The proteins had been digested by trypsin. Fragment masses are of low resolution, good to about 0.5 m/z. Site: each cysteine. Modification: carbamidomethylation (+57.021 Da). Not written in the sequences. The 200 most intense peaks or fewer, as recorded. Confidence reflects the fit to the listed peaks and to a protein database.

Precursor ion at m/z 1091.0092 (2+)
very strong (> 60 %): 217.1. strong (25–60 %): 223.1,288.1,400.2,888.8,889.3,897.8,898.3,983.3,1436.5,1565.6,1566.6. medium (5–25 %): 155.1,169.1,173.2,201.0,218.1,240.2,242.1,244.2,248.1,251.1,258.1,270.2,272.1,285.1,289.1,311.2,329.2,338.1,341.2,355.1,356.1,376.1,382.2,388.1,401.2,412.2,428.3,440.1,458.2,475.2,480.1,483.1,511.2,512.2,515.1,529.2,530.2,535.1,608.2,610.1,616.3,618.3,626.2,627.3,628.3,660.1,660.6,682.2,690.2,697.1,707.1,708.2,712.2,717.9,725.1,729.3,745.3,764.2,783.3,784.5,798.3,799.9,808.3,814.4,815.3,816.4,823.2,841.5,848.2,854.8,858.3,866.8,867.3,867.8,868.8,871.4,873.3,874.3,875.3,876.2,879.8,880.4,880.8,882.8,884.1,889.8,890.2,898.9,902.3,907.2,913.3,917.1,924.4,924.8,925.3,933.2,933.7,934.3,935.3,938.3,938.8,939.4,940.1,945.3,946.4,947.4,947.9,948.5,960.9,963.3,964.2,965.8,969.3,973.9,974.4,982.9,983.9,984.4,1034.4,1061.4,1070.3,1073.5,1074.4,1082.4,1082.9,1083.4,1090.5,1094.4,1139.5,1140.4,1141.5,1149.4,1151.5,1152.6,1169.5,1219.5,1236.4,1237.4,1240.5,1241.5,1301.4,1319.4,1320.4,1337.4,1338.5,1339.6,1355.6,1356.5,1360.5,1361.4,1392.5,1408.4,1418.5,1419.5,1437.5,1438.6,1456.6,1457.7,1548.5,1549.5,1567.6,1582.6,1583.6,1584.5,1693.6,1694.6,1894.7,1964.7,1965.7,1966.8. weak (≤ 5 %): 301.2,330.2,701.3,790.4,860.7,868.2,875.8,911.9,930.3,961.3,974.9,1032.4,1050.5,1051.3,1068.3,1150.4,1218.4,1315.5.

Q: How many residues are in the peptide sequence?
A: The peptide has 20 residues.

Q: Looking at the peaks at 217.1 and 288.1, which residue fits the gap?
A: The interval measures 71.0 and matches alanine (A), residue mass 71.0.

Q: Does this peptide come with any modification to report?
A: Nope.

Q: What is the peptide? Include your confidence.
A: SYSCQVTHEGSTVEKTVAPT
Reliability: secure

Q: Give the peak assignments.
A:
* 217.1 = y2
* 288.1 = y3
* 616.3 = y6
* 1032.4 = y10
* 1355.6 = y13
* 251.1 = b2
* 338.1 = b3
* 626.2 = b5
* 725.1 = b6
* 963.3 = b8
* 1149.4 = b10
* 1236.4 = b11
* 1337.4 = b12
* 1436.5 = b13
* 1565.6 = b14
* 1693.6 = b15
* 898.3 = b16^2+
* 947.4 = b17^2+
* 270.2 = y3-H2O
* 480.1 = b4-H2O
* 608.2 = b5-H2O
* 808.3 = b7-H2O
* 945.3 = b8-H2O
* 1219.5 = b11-NH3
* 1319.4 = b12-H2O
* 1320.4 = b12-NH3
* 1418.5 = b13-H2O
* 1419.5 = b13-NH3
* 1548.5 = b14-NH3
* 223.1 = a2
* 798.3 = a7
* 935.3 = a8
* 964.2 = b8 iso1
* 1150.4 = b10 iso1
* 1237.4 = b11 iso1
* 1338.5 = b12 iso1
* 1356.5 = y13 iso1
* 1437.5 = b13 iso1
* 1549.5 = b14-NH3 iso1
* 1566.6 = b14 iso1
* 1694.6 = b15 iso1